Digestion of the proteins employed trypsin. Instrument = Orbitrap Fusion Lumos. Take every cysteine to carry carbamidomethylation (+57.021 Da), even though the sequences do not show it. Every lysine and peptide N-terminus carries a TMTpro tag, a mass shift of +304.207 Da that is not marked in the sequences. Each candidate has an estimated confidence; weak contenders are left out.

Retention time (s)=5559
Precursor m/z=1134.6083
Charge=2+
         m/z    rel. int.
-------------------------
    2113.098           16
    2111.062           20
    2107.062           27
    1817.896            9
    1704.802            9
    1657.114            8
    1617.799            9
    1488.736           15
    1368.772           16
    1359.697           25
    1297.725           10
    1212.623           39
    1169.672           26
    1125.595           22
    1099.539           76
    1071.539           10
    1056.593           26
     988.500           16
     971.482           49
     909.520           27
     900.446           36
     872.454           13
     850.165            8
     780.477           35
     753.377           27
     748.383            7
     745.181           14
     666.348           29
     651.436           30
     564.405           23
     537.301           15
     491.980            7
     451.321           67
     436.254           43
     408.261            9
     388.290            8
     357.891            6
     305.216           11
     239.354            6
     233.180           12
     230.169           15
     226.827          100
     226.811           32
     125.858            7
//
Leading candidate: MTESFAQLFEESLK
Probability correct: 0.99
Next best: none
Chemical formula: C90[13C]14H164N18[15N]4O31S; Precursor mass error: +0.7 ppm; Bond coverage: 13 of 13; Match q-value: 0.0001; Order not shown by the fragments: none
Peak assignments:
ion	m/z
cleaved tag	305.216
a1	408.261
b1	436.254
y1	451.321
b2	537.301
y2	564.405
y3	651.436
b3	666.348
b4	753.377
y4	780.477
a5	872.454
b5	900.446
y5	909.520
b6	971.482
y6	1056.593
b7	1099.539
parent-H2O 2+	1125.595
y7	1169.672
b8	1212.623
y8	1297.725
b9	1359.697
y9	1368.772
b10	1488.736
b11	1617.799
b12	1704.802
b13	1817.896